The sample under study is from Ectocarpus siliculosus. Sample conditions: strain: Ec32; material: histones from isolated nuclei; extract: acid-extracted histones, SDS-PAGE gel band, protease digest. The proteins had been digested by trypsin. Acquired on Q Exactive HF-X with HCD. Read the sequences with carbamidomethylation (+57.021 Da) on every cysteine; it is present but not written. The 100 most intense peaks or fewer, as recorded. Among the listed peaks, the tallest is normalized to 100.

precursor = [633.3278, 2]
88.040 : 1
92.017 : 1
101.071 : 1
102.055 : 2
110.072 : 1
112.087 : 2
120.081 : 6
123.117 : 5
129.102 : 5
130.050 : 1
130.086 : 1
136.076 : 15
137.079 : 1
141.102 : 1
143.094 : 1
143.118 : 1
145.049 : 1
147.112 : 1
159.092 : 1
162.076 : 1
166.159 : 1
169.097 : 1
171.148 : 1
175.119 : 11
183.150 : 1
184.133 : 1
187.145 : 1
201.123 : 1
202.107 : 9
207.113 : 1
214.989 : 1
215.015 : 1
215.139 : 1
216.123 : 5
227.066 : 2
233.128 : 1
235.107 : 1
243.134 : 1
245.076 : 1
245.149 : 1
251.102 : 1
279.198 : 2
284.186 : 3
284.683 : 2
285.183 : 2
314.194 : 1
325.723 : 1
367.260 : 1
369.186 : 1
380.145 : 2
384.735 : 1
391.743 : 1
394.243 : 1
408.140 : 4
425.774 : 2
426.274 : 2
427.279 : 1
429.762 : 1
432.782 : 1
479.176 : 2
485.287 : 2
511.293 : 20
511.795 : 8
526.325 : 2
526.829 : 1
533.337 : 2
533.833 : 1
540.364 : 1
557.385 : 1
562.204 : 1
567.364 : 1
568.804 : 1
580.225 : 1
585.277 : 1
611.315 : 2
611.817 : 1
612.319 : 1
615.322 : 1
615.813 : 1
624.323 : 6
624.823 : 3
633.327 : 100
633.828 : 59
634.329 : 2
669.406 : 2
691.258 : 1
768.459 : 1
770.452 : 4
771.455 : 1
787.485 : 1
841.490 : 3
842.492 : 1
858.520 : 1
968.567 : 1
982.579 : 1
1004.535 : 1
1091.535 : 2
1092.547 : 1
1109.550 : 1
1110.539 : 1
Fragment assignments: 175.119 is y1 +R, 557.385 is y4 +LLR, 787.485 is y6 +TE, 394.243 is y6^2+, 858.520 is y7 +A, 429.762 is y7^2+, 511.293 is y8^2+ +Y, 568.804 is y9^2+ +D, 130.050 is b1 +[+42.0106]-S, 245.076 is b2 +D, 408.140 is b3 +Y, 479.176 is b4 +A, 580.225 is b5 +T, 1091.535 is b9, 314.194 is y2-NH3, 540.364 is y4-NH3, 669.406 is y5-NH3, 770.452 is y6-NH3, 841.490 is y7-NH3, 227.066 is b2-H2O, 691.258 is b6-H2O, 102.055 is a1, 380.145 is a3, 624.323 is prec-H2O^2+, 633.327 is prec^2+, 207.113 is internal YA-CO, 215.139 is internal EL-CO, 235.107 is internal YA, 243.134 is internal EL, 88.040 is immonium D, 112.087 is immonium R-NH3, 136.076 is immonium Y, 137.079 is immonium Y 13C, 511.795 is y8^2+ 13C, 624.823 is prec-H2O^2+ 13C, 633.828 is prec^2+ 13C, 634.329 is prec^2+ 13C2, 771.455 is y6-NH3 13C, 842.492 is y7-NH3 13C, 1092.547 is b9 13C
Putative IDs:
1. [+42.0106]-SDYATELLRR	99%
Mods: acetylation on the N-terminus
Monoisotopic mass: 1264.6412 Da
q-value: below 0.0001
Precursor neutral mass: 1264.641 Da